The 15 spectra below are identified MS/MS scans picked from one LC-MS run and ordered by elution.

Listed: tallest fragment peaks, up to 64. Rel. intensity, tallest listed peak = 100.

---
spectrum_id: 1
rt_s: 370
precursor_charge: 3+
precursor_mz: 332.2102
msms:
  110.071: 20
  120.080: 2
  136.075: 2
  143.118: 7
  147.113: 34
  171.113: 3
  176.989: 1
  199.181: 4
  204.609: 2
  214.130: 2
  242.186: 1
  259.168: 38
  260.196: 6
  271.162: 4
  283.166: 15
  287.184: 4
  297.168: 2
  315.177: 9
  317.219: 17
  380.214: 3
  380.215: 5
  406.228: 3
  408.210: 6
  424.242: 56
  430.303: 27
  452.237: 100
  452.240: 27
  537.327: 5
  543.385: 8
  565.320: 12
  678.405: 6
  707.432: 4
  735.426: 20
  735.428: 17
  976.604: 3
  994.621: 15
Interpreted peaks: 452.237 b4, 424.242 a4, 147.113 y1, 430.303 y4, 110.071 immonium H, 735.426 b7, 317.219 y3, 283.166 b5²⁺, 994.621 prec, 565.320 b5, 315.177 b3, 543.385 y5, 143.118 internal LG-CO, 678.405 b6, 260.196 y2, 537.327 a5, 287.184 a3, 707.432 a7, 171.113 internal LG, 297.168 b3-H2O, 214.130 b2, 242.186 y2-H2O
Best match: RGTHILGIK, high
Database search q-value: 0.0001 | Order not fixed by the main ion series: R1-G2

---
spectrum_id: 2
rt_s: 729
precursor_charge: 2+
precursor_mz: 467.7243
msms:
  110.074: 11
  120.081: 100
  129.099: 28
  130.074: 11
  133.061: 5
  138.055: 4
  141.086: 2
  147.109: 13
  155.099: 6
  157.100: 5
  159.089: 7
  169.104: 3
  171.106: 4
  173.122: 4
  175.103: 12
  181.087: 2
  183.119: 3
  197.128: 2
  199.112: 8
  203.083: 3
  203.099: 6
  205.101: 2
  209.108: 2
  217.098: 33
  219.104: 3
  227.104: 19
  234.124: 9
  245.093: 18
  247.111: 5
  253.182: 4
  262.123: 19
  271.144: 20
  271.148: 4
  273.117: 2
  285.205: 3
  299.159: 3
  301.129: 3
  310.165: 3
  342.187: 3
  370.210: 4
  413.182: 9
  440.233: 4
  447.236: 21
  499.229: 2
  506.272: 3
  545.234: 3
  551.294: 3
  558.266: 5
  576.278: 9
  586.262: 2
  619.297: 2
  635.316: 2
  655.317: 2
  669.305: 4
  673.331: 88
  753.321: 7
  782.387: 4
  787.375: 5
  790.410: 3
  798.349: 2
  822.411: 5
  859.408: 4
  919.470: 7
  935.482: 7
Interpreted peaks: 120.081 immonium F, 673.331 y5, 447.236 y3, 262.123 b2, 227.104 internal PE, 245.093 b2-NH3, 234.124 a2, 413.182 internal PEW, 576.278 y4, 787.375 y6, 558.266 y4-H2O, 301.129 internal WN, 655.317 y5-H2O
Best match: FNPEWNK, fairly high
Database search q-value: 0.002 | Order not fixed by the main ion series: W5-K7

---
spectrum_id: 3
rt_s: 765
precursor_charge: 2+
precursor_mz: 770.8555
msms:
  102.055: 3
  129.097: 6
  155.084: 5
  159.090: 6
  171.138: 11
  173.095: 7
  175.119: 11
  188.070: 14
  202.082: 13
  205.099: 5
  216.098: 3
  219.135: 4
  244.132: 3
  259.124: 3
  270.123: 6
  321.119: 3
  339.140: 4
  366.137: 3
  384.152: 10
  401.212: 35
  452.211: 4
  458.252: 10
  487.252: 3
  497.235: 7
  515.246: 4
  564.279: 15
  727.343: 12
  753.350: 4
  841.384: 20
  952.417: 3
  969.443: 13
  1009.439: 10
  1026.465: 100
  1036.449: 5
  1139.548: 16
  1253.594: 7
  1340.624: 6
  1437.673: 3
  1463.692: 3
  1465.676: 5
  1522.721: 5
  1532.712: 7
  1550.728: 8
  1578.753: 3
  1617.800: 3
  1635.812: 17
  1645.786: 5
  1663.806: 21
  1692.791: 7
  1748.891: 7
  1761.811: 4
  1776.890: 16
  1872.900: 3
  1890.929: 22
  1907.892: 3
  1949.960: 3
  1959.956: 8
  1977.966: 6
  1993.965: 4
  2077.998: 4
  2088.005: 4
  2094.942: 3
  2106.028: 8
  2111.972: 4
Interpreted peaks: 1026.465 y8, 401.212 y3, 841.384 y6, 1139.548 y9, 564.279 y4, 969.443 y7, 202.082 internal SN, 727.343 y5, 175.119 y1, 384.152 b4-H2O, 1009.439 y8-NH3, 173.095 a2, 497.235 b5-H2O, 1253.594 y10, 1340.624 y11, 515.246 b5, 952.417 y7-NH3, 102.055 a1, 487.252 a5
Best match: EASNIGQNYYPER, high
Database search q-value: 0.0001 | Order not fixed by the main ion series: E1-A2, P11-E12

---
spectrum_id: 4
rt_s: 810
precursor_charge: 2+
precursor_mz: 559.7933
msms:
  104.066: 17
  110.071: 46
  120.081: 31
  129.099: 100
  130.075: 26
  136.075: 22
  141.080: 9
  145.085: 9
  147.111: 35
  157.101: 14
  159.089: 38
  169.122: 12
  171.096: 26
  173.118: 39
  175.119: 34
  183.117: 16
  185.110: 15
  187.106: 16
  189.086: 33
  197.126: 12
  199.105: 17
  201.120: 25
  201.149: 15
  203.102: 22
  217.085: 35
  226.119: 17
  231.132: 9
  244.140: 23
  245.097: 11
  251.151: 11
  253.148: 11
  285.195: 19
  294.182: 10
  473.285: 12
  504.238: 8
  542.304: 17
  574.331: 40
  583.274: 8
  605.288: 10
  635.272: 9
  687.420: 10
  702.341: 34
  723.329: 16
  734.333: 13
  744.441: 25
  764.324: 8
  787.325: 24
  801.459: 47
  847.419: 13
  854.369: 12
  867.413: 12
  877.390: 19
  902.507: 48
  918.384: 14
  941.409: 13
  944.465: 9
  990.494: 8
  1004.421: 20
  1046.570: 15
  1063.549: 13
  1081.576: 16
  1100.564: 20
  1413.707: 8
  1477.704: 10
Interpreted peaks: 902.507 y9, 801.459 y8, 574.331 y5, 217.085 b2, 175.119 y1, 189.086 a2, 744.441 y7, 473.285 y4, 687.420 y6, 944.465 b10
Best match: SETGGLTANLR, high
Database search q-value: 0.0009 | Order not fixed by the main ion series: S1-E2, A8-L10

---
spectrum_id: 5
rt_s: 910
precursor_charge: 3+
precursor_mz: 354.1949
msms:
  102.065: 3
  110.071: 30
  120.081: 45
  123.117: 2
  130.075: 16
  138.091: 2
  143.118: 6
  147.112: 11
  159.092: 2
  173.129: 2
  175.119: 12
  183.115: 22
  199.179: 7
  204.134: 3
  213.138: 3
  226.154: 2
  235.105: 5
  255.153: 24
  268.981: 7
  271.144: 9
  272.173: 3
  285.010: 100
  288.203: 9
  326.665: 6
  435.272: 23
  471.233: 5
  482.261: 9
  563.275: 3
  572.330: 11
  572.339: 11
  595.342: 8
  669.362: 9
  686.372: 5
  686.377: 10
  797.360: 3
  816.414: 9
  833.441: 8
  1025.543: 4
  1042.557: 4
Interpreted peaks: 120.081 immonium F, 110.071 immonium H, 435.272 y3, 175.119 y1, 572.330 y4, 816.414 y6-NH3, 288.203 y2, 833.441 y6, 686.372 y5, 471.233 b4-H2O
Best match: QVFNHFIR, high
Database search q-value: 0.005 | Order not fixed by the main ion series: Q1-V2

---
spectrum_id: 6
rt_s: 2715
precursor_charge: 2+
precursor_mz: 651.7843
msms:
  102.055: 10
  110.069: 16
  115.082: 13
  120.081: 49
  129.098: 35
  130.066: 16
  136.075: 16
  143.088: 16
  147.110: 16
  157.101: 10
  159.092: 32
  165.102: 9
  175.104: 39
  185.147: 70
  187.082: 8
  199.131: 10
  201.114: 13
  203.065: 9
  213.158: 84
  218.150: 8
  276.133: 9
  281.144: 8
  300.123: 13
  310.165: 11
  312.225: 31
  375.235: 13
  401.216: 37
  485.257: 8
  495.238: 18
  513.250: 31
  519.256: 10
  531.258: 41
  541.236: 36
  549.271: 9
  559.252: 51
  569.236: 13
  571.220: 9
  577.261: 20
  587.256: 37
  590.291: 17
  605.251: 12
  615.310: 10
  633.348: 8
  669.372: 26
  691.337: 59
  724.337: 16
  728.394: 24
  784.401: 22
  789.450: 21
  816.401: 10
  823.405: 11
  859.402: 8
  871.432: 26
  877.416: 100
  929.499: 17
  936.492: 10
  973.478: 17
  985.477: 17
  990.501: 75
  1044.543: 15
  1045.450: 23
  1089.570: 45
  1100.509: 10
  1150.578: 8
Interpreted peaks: 120.081 immonium F, 669.372 y5, 871.432 y7, 784.401 y6, 985.477 y8, 375.235 y3, 1100.509 y9, 203.065 b2
Best match: DSDNSDFFSLR, fairly high
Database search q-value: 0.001 | Order not fixed by the main ion series: D1-S2, S9-R11
Another precursor seems to contribute: VIVLWTANTER, charge 2, m/z 651.36; its peaks: 519.256 y4, 590.291 y5, 691.337 y6, 877.416 y7, 990.501 y8, 1089.570 y9

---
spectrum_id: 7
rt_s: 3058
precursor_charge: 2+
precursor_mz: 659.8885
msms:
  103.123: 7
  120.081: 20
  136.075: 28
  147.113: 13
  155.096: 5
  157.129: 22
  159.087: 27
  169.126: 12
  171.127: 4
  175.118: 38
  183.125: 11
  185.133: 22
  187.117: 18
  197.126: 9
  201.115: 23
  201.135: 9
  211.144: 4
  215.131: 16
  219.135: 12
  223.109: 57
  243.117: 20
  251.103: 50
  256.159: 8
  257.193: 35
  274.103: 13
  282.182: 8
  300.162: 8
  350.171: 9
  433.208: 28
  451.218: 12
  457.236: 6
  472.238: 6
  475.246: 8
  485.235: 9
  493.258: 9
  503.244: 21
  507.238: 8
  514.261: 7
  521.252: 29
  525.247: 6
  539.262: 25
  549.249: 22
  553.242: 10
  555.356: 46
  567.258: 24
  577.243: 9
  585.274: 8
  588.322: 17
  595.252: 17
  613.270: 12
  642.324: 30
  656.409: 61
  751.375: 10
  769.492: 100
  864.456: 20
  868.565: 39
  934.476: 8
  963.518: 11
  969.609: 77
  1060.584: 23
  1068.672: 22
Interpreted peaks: 769.492 y7, 969.609 y9, 656.409 y6, 223.109 a2, 251.103 b2, 555.356 y5, 868.565 y8, 175.118 y1, 136.075 immonium Y, 433.208 b4-H2O, 1068.672 y10, 451.218 b4, 350.171 b3, 211.144 internal PL
Best match: SYVTVITGPLIR, high
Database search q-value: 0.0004 | Order not fixed by the main ion series: S1-Y2, G8-I11

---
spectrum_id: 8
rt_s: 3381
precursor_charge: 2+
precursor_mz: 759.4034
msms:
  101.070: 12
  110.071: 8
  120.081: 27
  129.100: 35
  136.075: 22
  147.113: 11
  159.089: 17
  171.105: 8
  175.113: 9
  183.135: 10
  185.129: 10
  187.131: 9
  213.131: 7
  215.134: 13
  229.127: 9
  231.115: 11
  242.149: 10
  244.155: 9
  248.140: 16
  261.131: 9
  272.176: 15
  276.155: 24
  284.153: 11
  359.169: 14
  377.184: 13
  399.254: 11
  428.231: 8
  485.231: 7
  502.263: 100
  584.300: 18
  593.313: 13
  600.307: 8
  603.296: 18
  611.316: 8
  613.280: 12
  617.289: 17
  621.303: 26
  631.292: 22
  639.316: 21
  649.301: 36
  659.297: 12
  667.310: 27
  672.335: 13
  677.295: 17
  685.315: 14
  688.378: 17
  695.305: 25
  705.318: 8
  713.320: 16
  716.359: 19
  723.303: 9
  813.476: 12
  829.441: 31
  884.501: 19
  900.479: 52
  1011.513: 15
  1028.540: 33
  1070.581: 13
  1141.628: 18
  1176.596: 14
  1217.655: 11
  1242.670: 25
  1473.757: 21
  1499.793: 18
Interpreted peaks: 502.263 y4, 900.479 y8, 1028.540 y9, 829.441 y7, 120.081 immonium F, 1242.670 y11, 716.359 y6, 1141.628 y10, 617.289 y5, 248.140 a2, 1011.513 y9-NH3, 359.169 b3-H2O, 672.335 b6-NH3, 377.184 b3, 101.070 a1, 485.231 y4-NH3
Best match: QFTLQALVDPETR, high
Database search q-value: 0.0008 | Order not fixed by the main ion series: Q1-F2, P10-R13

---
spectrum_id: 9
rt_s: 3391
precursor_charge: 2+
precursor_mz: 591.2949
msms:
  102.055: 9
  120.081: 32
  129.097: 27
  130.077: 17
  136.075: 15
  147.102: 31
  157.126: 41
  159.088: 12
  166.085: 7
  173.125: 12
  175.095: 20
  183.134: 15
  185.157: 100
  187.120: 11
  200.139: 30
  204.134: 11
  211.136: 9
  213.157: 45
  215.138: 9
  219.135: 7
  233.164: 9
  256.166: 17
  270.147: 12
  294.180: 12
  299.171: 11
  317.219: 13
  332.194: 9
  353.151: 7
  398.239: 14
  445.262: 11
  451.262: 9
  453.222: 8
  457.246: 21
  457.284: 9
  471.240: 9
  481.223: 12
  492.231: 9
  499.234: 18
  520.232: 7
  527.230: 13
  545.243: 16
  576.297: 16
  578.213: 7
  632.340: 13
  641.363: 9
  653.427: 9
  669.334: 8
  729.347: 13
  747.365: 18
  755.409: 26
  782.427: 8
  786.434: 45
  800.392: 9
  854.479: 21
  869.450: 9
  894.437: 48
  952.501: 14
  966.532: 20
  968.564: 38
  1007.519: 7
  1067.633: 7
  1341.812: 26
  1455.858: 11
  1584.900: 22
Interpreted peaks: 894.437 y7, 120.081 immonium F, 747.365 y6, 317.219 y3, 632.340 y5, 270.147 b3-H2O, 204.134 y2, 102.055 immonium E, 1007.519 y8
Best match: SSIFDWELGK, high
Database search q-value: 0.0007 | Order not fixed by the main ion series: W6-E7, G9-K10

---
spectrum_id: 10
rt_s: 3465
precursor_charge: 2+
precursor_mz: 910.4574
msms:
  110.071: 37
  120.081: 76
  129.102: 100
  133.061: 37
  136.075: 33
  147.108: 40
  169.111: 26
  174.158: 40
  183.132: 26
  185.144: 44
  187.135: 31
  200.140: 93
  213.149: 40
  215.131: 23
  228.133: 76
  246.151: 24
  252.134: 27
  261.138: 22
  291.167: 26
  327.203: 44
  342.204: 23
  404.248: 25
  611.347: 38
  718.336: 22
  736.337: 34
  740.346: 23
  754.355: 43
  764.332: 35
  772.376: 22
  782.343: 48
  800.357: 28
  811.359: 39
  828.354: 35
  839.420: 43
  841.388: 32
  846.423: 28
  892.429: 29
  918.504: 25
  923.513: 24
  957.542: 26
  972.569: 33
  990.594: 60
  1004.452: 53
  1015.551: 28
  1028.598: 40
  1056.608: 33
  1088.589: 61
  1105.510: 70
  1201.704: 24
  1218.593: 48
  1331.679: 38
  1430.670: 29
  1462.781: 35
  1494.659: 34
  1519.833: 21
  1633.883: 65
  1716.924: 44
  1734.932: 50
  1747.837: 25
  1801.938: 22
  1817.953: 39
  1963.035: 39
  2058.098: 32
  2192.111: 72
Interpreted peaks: 129.102 y1-H2O, 1088.589 y11, 1004.452 b9, 1331.679 y13, 291.167 y3, 404.248 y4, 342.204 b3
Best match: LDLM(ox)DQGTNALDILSGK, fairly high
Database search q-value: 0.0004 | Order not fixed by the main ion series: L1-L3, D5-Q6, G7-N9, A10-I13, S15-K17

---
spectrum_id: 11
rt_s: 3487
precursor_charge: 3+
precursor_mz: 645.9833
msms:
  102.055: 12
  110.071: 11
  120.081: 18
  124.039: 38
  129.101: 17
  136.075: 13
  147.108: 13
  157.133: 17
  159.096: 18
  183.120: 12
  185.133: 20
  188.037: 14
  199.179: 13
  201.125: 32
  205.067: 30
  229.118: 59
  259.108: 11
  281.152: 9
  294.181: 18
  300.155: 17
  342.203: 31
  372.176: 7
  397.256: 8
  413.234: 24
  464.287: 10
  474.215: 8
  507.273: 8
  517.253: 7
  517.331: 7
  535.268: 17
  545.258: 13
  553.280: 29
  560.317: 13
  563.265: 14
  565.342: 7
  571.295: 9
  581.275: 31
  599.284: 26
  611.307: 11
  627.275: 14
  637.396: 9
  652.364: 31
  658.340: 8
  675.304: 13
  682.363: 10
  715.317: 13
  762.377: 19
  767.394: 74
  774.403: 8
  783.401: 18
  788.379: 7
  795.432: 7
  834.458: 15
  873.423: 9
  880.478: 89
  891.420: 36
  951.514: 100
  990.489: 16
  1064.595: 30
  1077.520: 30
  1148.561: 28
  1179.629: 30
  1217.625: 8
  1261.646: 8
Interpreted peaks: 891.420 y7, 1077.520 y9, 205.067 b2, 1148.561 y10, 762.377 y6, 129.101 y1-H2O, 990.489 y8, 675.304 b6, 136.075 immonium Y, 560.317 y4, 102.055 immonium E, 611.307 b6-CH4SO, 110.071 immonium H, 873.423 y7-H2O, 1261.646 y11, 397.256 y3, 788.379 b7
Best match: GM(ox)VEELLASVESDYHIK, high
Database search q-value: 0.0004 | Order not fixed by the main ion series: G1-M2, V3-L6, S12-D13, H15-K17
Another precursor seems to contribute: IDIAIDSTGIFK, charge 2, m/z 646.86; its peaks: 229.118 b2, 294.181 y2, 342.203 b3, 464.287 y4, 652.364 y6, 767.394 y7, 880.478 y8, 951.514 y9, 1064.595 y10, 1179.629 y11

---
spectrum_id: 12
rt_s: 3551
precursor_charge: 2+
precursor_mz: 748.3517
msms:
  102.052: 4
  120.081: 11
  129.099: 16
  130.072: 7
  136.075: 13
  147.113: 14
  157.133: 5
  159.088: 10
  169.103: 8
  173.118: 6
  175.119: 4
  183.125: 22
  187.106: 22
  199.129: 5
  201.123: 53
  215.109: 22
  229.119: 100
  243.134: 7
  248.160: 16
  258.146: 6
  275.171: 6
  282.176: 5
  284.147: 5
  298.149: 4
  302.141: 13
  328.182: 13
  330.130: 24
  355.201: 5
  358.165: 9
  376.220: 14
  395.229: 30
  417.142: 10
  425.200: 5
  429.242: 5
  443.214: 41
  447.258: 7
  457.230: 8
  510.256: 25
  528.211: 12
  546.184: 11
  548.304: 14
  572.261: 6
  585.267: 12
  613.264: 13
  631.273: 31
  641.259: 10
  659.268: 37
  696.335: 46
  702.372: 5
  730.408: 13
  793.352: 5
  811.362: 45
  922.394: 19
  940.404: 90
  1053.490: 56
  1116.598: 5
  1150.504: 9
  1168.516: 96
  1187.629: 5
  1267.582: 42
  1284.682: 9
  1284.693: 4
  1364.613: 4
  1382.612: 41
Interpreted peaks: 229.119 b2, 1168.516 y9, 940.404 y7, 1053.490 y8, 201.123 a2, 696.335 y5, 811.362 y6, 1267.582 y10, 1382.612 y11, 443.214 b4, 395.229 y3, 510.256 y4, 330.130 internal DVD, 922.394 y7-H2O, 248.160 y2, 147.113 y1, 546.184 internal EDWD, 120.081 immonium F, 417.142 internal DWD, 1150.504 y9-H2O, 457.230 internal VDIE, 243.134 internal IE, 793.352 y6-H2O, 425.200 b4-H2O, 1364.613 y11-H2O
Best match: IDVDIEDWDFTK, high
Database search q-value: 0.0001 | Order not fixed by the main ion series: none

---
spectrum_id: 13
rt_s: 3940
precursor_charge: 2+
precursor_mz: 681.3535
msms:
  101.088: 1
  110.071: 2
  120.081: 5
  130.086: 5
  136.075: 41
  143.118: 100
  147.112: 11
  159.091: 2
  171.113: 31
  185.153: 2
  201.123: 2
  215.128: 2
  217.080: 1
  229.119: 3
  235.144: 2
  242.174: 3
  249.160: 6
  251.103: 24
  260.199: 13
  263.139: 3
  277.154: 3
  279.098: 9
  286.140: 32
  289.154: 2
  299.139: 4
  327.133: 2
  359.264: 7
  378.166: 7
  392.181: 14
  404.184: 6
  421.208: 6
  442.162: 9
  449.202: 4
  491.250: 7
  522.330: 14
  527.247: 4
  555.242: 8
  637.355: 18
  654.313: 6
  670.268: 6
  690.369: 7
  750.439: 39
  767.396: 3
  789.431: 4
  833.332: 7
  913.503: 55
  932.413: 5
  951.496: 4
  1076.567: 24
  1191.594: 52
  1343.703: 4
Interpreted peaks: 143.118 a2, 913.503 y7, 1191.594 y9, 136.075 immonium Y, 750.439 y6, 286.140 b3, 171.113 b2, 251.103 internal DY-CO, 1076.567 y8, 637.355 y5, 522.330 y4, 392.181 internal IDY, 260.199 y2, 147.112 y1, 279.098 internal DY, 442.162 internal DYY, 555.242 internal IDYY, 491.250 internal LDYV, 378.166 internal DYV, 359.264 y3, 249.160 internal YL-CO, 421.208 a4, 130.086 y1-NH3, 299.139 internal YY-CO, 449.202 b4, 229.119 internal ID, 277.154 internal YL, 263.139 internal YV, 327.133 internal YY, 201.123 internal ID-CO, 235.144 internal YV-CO
Best match: GIDYYLDYVLK, high
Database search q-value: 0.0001 | Order not fixed by the main ion series: G1-I2

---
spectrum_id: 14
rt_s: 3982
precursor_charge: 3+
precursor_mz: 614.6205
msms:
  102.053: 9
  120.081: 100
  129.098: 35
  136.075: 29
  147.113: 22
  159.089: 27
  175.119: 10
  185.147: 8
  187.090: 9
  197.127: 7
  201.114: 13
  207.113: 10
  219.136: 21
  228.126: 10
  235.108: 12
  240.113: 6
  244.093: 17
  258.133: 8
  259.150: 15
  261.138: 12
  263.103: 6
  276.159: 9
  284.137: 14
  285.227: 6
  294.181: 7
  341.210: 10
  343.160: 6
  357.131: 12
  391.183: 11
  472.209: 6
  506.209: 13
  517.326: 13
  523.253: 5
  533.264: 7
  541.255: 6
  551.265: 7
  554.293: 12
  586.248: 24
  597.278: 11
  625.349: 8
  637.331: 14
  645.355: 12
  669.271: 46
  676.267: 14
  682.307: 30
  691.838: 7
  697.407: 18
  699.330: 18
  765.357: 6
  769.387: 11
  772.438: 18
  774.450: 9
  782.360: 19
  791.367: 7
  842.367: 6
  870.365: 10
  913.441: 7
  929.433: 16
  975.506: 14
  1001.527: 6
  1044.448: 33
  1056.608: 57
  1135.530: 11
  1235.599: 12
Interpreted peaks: 120.081 immonium F, 669.271 y5, 1044.448 y8, 682.307 b6-NH3, 136.075 immonium Y, 586.248 b5, 147.113 y1, 782.360 y6, 699.330 b6, 244.093 b2, 929.433 y7, 506.209 y4, 235.108 internal DF-CO, 391.183 y3, 187.090 y3-H2O²⁺, 276.159 y2, 913.441 b8, 791.367 y13-NH3²⁺, 472.209 b4, 263.103 internal DF, 343.160 b3
Best match: QDVENLVDFIYDDEK, high
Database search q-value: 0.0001 | Order not fixed by the main ion series: Q1-D2

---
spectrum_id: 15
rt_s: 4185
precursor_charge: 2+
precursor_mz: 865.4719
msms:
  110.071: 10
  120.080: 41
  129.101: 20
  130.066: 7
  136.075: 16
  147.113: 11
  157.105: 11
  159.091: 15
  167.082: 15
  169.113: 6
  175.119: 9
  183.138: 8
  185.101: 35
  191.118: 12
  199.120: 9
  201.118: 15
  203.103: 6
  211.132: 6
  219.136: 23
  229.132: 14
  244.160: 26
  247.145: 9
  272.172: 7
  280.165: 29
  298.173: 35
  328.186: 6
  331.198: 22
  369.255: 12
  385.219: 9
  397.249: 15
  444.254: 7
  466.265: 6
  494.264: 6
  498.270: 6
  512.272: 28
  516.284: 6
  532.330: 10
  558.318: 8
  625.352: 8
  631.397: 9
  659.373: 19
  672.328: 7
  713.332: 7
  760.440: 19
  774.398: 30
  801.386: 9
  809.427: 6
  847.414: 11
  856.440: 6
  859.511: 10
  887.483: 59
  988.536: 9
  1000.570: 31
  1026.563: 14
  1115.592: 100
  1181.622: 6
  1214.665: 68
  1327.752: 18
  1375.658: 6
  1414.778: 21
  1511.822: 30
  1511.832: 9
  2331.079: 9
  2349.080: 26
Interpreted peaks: 1115.592 y10, 1214.665 y11, 887.483 y8, 120.080 immonium F, 1000.570 y9, 774.398 y7, 512.272 internal PSLVD, 331.198 y3, 1414.778 y13, 129.101 y1-H2O, 659.373 y6, 1327.752 y12, 191.118 a2, 147.113 y1, 1511.832 y14, 625.352 internal PSLVDI, 558.318 y5, 498.270 b5-H2O, 328.186 internal LVD, 516.284 b5
Best match: FAPSLVDIIDTNISPK, high
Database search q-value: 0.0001 | Order not fixed by the main ion series: F1-A2, N12-I13, S14-P15

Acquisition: Digestion enzyme: trypsin.